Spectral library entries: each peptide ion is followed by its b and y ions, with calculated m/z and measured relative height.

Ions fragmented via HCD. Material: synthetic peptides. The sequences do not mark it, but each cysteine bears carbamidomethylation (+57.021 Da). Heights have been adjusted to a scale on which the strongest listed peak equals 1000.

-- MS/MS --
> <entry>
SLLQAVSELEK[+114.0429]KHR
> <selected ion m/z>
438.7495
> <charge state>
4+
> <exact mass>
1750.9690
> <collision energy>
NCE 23
n | Ion m/z | intensity | Annotation
1 | 175.119 | 10 | y1
2 | 201.123 | 120 | b2
3 | 314.207 | 20 | b3
4 | 380.876 | 70 | y8+++
5 | 406.230 | 20 | y5++
6 | 413.898 | 30 | y9+++
7 | 437.577 | 20 | y10+++
8 | 442.266 | 50 | b4
9 | 462.772 | 100 | y6++
10 | 480.264 | 40 | y11+++
11 | 513.303 | 170 | b5
12 | 517.958 | 330 | y12+++
13 | 527.294 | 90 | y7++
14 | 555.653 | 10 | y13+++
15 | 570.810 | 1000 | y8++
16 | 612.372 | 10 | b6
17 | 620.344 | 120 | y9++
18 | 655.862 | 380 | y10++
19 | 656.859 | 70 | b11++
20 | 719.892 | 70 | y11++
21 | 720.906 | 10 | b12++
22 | 776.434 | 10 | y12++

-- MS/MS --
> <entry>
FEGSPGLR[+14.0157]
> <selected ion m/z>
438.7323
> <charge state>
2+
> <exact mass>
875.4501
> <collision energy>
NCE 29
n | Ion m/z | intensity | Annotation
1 | 189.135 | 80 | y1
2 | 228.650 | 60 | y4++
3 | 277.118 | 240 | b2
4 | 302.219 | 10 | y2
5 | 334.140 | 50 | b3
6 | 359.240 | 30 | y3
7 | 456.293 | 320 | y4
8 | 543.325 | 70 | y5
9 | 600.346 | 1000 | y6
10 | 729.389 | 220 | y7

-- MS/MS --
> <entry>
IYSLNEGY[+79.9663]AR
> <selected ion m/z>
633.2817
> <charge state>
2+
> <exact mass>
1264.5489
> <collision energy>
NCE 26
n | Ion m/z | intensity | Annotation
1 | 175.119 | 30 | y1
2 | 246.156 | 30 | y2
3 | 277.155 | 350 | b2
4 | 364.187 | 200 | b3
5 | 395.150 | 50 | y6++
6 | 451.692 | 40 | y7++
7 | 489.186 | 30 | y3
8 | 495.208 | 60 | y8++
9 | 546.207 | 350 | y4
10 | 576.740 | 160 | y9++
11 | 591.314 | 10 | b5
12 | 675.250 | 130 | y5
13 | 720.356 | 20 | b6
14 | 789.293 | 510 | y6
15 | 902.377 | 200 | y7
16 | 989.409 | 1000 | y8
17 | 1152.472 | 120 | y9

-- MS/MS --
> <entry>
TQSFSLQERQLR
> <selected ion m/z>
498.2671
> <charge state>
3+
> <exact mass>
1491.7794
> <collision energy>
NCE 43
n | Ion m/z | intensity | Annotation
1 | 175.119 | 1000 | y1
2 | 230.114 | 400 | b2
3 | 286.685 | 320 | y4++
4 | 288.203 | 170 | y2
5 | 317.146 | 40 | b3
6 | 351.206 | 50 | y5++
7 | 415.236 | 120 | y6++
8 | 416.262 | 220 | y3
9 | 471.778 | 170 | y7++
10 | 515.294 | 500 | y8++
11 | 572.363 | 40 | y4
12 | 588.828 | 230 | y9++
13 | 632.344 | 410 | y10++
14 | 696.373 | 30 | y11++
15 | 701.405 | 20 | y5
16 | 829.464 | 20 | y6

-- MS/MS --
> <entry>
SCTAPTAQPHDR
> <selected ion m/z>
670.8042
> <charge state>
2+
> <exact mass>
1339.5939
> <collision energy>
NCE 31
n | Ion m/z | intensity | Annotation
1 | 175.119 | 60 | y1
2 | 248.070 | 180 | b2
3 | 349.118 | 140 | b3
4 | 420.155 | 20 | b4
5 | 461.230 | 210 | y8++
6 | 496.749 | 50 | y9++
7 | 524.258 | 270 | y4
8 | 652.316 | 60 | y5
9 | 723.353 | 80 | y6
10 | 824.401 | 70 | y7
11 | 921.454 | 1000 | y8
12 | 992.491 | 170 | y9
13 | 1093.538 | 210 | y10

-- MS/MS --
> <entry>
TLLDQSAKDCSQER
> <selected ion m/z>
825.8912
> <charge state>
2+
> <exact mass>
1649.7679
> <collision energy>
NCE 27
n | Ion m/z | intensity | Annotation
1 | 175.119 | 140 | y1
2 | 215.139 | 370 | b2
3 | 304.162 | 40 | y2
4 | 328.223 | 90 | b3
5 | 432.220 | 30 | y3
6 | 443.250 | 110 | b4
7 | 497.225 | 20 | y8++
8 | 519.252 | 80 | y4
9 | 571.309 | 90 | b5
10 | 604.770 | 560 | y10++
11 | 658.341 | 90 | b6
12 | 662.283 | 520 | y11++
13 | 679.283 | 360 | y5
14 | 718.825 | 1000 | y12++
15 | 729.378 | 60 | b7
16 | 775.367 | 200 | y13++
17 | 794.310 | 470 | y6
18 | 857.473 | 30 | b8
19 | 922.405 | 390 | y7
20 | 972.500 | 190 | b9
21 | 993.442 | 340 | y8
22 | 1080.474 | 460 | y9
23 | 1208.532 | 160 | y10
24 | 1323.559 | 230 | y11
25 | 1436.643 | 100 | y12
26 | 1476.663 | 30 | b13

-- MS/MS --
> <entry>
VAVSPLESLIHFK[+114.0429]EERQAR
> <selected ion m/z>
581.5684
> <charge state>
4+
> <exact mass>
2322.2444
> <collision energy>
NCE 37
n | Ion m/z | intensity | Annotation
1 | 171.113 | 470 | b2
2 | 175.119 | 130 | y1
3 | 246.156 | 20 | y2
4 | 265.662 | 10 | y4++
5 | 270.181 | 50 | b3
6 | 357.213 | 20 | b4
7 | 374.215 | 30 | y3
8 | 438.894 | 50 | y9+++
9 | 514.283 | 20 | y11+++
10 | 515.773 | 20 | y7++
11 | 530.316 | 30 | y4
12 | 543.294 | 30 | y12+++
13 | 586.308 | 30 | y13+++
14 | 589.307 | 130 | y8++
15 | 624.003 | 50 | y14+++
16 | 647.364 | 10 | b12++
17 | 650.686 | 40 | b16+++
18 | 656.353 | 180 | y15+++
19 | 657.837 | 340 | y9++
20 | 659.358 | 40 | y5
21 | 685.364 | 40 | y16+++
22 | 714.379 | 330 | y10++
23 | 770.921 | 170 | y11++
24 | 814.437 | 710 | y12++
25 | 878.958 | 1000 | y13++
26 | 935.500 | 610 | y14++
27 | 975.526 | 40 | b16++
28 | 984.026 | 240 | y15++
29 | 1027.542 | 90 | y16++
30 | 1030.539 | 20 | y7

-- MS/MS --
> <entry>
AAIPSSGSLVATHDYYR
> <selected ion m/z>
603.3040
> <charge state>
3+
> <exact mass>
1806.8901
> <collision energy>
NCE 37
n | Ion m/z | intensity | Annotation
1 | 143.081 | 210 | b2
2 | 175.119 | 180 | y1
3 | 256.166 | 80 | b3
4 | 338.182 | 70 | y2
5 | 377.169 | 130 | y5++
6 | 427.693 | 80 | y6++
7 | 463.212 | 100 | y7++
8 | 501.246 | 570 | y3
9 | 512.746 | 110 | y8++
10 | 569.288 | 60 | y9++
11 | 612.804 | 40 | y10++
12 | 616.273 | 270 | y4
13 | 641.315 | 70 | y11++
14 | 684.831 | 110 | y12++
15 | 728.347 | 150 | y13++
16 | 753.331 | 340 | y5
17 | 776.873 | 90 | y14++
18 | 854.379 | 450 | y6
19 | 925.416 | 1000 | y7
20 | 1024.485 | 540 | y8
21 | 1137.569 | 150 | y9
22 | 1224.601 | 70 | y10
23 | 1281.622 | 90 | y11
24 | 1368.654 | 100 | y12
25 | 1455.686 | 110 | y13

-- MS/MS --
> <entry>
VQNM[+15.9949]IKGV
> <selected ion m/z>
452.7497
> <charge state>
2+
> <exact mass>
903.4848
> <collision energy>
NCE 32
n | Ion m/z | intensity | Annotation
1 | 118.086 | 160 | y1
2 | 175.108 | 270 | y2
3 | 228.134 | 650 | b2
4 | 303.203 | 910 | y3
5 | 339.186 | 20 | y6++
6 | 342.177 | 150 | b3
7 | 394.210 | 460 | b7++
8 | 403.215 | 200 | y7++
9 | 416.287 | 320 | y4
10 | 489.213 | 200 | b4
11 | 563.322 | 180 | y5
12 | 602.297 | 30 | b5
13 | 677.365 | 1000 | y6
14 | 787.413 | 110 | b7
15 | 805.424 | 290 | y7